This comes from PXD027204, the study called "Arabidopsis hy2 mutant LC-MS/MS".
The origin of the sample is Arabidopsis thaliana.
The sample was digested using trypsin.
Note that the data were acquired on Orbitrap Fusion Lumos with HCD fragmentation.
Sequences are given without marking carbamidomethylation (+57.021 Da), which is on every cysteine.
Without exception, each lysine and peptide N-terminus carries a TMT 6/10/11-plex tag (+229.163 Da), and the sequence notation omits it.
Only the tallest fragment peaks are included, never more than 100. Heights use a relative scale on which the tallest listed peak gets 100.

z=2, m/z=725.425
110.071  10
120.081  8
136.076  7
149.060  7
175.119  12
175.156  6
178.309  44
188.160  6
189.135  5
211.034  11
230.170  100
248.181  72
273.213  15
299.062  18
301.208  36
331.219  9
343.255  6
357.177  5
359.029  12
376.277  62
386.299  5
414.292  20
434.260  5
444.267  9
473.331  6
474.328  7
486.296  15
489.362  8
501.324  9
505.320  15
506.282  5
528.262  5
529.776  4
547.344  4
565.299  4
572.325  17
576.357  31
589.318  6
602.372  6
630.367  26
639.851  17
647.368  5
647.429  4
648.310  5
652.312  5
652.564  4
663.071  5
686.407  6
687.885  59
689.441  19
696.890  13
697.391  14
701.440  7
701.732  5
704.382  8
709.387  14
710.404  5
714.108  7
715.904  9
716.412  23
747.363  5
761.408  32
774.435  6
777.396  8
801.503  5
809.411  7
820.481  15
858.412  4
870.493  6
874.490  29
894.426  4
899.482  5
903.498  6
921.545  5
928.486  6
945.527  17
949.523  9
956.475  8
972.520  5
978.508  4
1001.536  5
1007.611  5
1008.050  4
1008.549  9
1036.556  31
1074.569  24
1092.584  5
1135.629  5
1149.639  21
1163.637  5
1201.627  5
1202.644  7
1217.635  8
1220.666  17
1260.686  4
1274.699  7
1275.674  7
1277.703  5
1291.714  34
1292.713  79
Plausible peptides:
- ALSEMIAEK - firm, 99%
Mods: only the fixed ones | Share of listed intensity explained: 40% | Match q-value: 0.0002 | Neutral mass: 1448.835 Da | Stretches of unproven order: none
Fragment annotation:
230.17  intact tag
273.21  a(1)
301.21  b(1)
376.28  y(1)
386.30  a(2)
414.29  b(2)
473.33  a(3)
501.32  b(3)
505.32  y(2)
576.36  y(3)
602.37  a(4)
630.37  b(4)
689.44  y(4)
716.41  p-18^2
761.41  b(5)
820.48  y(5)
874.49  b(6)
945.53  b(7)
949.52  y(6)
1036.56  y(7)
1074.57  b(8)
1149.64  y(8)